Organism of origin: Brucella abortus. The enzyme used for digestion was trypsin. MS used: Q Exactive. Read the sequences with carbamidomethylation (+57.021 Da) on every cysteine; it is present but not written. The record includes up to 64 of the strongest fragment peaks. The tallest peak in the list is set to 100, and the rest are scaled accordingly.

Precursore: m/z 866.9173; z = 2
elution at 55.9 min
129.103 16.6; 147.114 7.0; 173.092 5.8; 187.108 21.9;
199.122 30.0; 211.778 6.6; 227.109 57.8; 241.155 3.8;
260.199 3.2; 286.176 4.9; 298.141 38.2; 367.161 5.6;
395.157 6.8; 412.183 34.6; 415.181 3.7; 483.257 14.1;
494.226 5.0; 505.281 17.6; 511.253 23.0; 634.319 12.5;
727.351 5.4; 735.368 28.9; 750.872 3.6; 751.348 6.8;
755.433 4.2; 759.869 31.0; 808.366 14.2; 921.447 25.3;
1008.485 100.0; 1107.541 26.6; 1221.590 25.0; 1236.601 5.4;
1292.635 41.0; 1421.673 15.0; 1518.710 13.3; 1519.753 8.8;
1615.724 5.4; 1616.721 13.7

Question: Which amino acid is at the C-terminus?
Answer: Lysine [K].

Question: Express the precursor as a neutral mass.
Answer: 1731.820 Da [(m/z − 1.00728) × 2].

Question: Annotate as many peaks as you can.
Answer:
ion	m/z
y(1) +K	147.114
y(2) +I	260.199
y(5) +GGM	505.281
y(6) +E	634.319
y(7) +T	735.368
y(8) +W	921.447
y(9) +S	1008.485
y(10) +V	1107.541
y(11) +N	1221.590
y(12) +A	1292.635
y(13) +E	1421.673
y(14) +P	1518.710
y(14)++	759.869
y(1)-H2O	129.103
y(14)-H2O++	750.872
y(14)-NH3++	751.348
b(5)-H2O	494.226
a(2)	187.108
PEA internal	298.141
PEAN internal	412.183
PEANV internal	511.253

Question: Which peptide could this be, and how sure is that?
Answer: DVPEANVSWTEGGMIK
Reliability: 0.99

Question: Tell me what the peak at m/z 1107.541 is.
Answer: m/z 1107.541 is labelled y(10), which refers to the last 10 residues (VSWTEGGMIK), charge 1+.

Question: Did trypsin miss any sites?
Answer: Zero.